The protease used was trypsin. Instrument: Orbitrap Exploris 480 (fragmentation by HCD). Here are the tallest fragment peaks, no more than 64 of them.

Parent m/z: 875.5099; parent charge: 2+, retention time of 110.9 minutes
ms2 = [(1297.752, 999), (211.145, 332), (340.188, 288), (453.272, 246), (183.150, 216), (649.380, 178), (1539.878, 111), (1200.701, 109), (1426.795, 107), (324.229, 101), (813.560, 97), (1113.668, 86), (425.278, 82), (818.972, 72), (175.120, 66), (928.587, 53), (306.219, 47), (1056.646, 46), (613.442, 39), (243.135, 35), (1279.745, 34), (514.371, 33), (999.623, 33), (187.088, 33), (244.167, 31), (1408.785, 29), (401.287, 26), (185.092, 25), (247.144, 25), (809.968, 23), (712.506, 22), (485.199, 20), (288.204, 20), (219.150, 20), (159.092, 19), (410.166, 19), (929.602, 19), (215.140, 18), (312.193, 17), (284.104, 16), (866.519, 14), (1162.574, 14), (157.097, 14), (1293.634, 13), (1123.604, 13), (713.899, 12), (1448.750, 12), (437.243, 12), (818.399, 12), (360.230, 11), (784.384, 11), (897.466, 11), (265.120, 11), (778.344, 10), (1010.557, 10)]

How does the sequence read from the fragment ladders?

A precursor at m/z 875.5099 with charge 2+ means a neutral mass of 1749.005 Da.

Start at 19.018 (water plus a proton) and follow the y series from the C-terminus:
y1 175.120: +156.102 = R
y2 288.204: +113.084 = L/I
y3 401.287: +113.083 = L/I
y4 514.371: +113.084 = L/I
y5 613.442: +99.071 = V
y6 712.506: +99.064 = V
y7 813.560: +101.054 = T
y8 928.587: +115.027 = D
y9 999.623: +71.036 = A
y10 1056.646: +57.023 = G
y11 1113.668: +57.022 = G
y12 1200.701: +87.033 = S
y13 1297.752: +97.051 = P
y14 1426.795: +129.043 = E
y15 1539.878: +113.083 = L/I
Beyond the last y ion, up to the whole peptide (MH+): 210.13 = a gap that could be L/I + P

b-ion series, N-terminus onward, starting at 1.007 (a proton):
b2 211.145: +210.138 = a gap that could be L/I + P
b3 324.229: +113.084 = L/I
b4 453.272: +129.043 = E

What the steps support is (210.138 Da)LEPSGGADTVVLLLR; they leave the rest open. L stands for leucine or isoleucine, which have the same mass.

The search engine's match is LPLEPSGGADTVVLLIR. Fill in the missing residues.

LP weighs 210.137, for the gap of 210.138.
The whole peptide comes to 1749.004 Da, against 1749.005 measured.

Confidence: 99%
Peak identities: {"y1": 175.120, "y2": 288.204, "y3": 401.287, "y4": 514.371, "y5": 613.442, "y6": 712.506, "y7": 813.560, "y8": 928.587, "y9": 999.623, "y10": 1056.646, "y11": 1113.668, "y12": 1200.701, "y13": 1297.752, "y13^2": 649.380, "y14": 1426.795, "y14^2": 713.899, "y15": 1539.878, "y16^2": 818.972, "b2": 211.145, "b3": 324.229, "b4": 453.272, "y13-H2O": 1279.745, "y14-H2O": 1408.785, "y16-H2O^2": 809.968, "b3-H2O": 306.219, "a2": 183.150, "a4": 425.278, "internal PS-CO": 157.097, "internal PS": 185.092, "internal LE-CO": 215.140, "internal LE": 243.135, "internal PLE": 340.188, "internal PLEP": 437.243, "internal PSGGAD": 485.199}